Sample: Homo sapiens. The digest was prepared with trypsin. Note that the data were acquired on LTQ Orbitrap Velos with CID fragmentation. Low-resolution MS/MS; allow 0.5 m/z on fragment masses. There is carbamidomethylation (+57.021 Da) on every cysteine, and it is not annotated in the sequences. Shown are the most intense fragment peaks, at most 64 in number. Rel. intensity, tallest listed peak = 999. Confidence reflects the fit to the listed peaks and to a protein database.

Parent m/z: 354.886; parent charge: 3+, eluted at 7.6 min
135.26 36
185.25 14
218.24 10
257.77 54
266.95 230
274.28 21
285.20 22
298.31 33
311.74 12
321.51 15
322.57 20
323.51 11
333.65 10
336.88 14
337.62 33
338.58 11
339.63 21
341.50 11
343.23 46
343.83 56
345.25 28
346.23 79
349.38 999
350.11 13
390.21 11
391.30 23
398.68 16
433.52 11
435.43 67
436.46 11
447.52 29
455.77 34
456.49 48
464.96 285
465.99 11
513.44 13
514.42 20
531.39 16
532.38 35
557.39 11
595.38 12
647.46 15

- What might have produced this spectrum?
  K(+6.02)FK(+6.02)DPNAPK(+6.02), probability 0.99

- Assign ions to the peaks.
  * 135.26 = y1-H2O
* 266.95 = y5++
* 349.38 = prec-H2O+++
* 391.30 = y7++
* 435.43 = y4
* 436.46 = y4 isotope
* 464.96 = y8++
* 532.38 = y5